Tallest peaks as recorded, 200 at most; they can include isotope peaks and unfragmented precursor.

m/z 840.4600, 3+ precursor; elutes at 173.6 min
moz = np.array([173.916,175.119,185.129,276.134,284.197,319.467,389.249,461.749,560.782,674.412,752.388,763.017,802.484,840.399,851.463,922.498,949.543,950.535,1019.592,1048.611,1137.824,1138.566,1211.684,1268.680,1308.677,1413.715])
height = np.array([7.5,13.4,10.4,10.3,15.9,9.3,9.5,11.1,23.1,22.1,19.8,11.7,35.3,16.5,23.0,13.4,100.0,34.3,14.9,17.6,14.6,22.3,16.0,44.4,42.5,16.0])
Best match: (ac)-LRDPEVVASELGYVFQAITLTR - very likely, 90%
Modified residues: acetylation on the N-terminus | Molecular formula: C114H183N29O35 | Error: +6.0 ppm | Matched intensity: 76% | Bonds covered: 12 of 21 | Protein: Uroporphyrinogen decarboxylase (UROD, P06132) | Residues: 121-142 | Residues whose order the peaks leave open: L1-V6, S9-E10, A17-T19, L20-T21
Ions assigned:
- 175.119: y1
- 185.129: int. AI
- 276.134: int. FQ
- 389.249: y3
- 461.749: b8++
- 560.782: b10-H2O++
- 674.412: y6
- 752.388: b6
- 802.484: y7
- 851.463: b7
- 922.498: b8
- 949.543: y8
- 1048.611: y9
- 1138.566: b10
- 1211.684: y10
- 1268.680: y11
- 1308.677: b12

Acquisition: Biological source: Homo sapiens. Recorded for this sample: material: monocyte culture supernatant (secretome); method: SDS-PAGE in-gel digest, nanoLC-MS/MS Q Exactive HCD, label-free. Protein digestion was performed with trypsin. How were the ions fragmented? By HCD.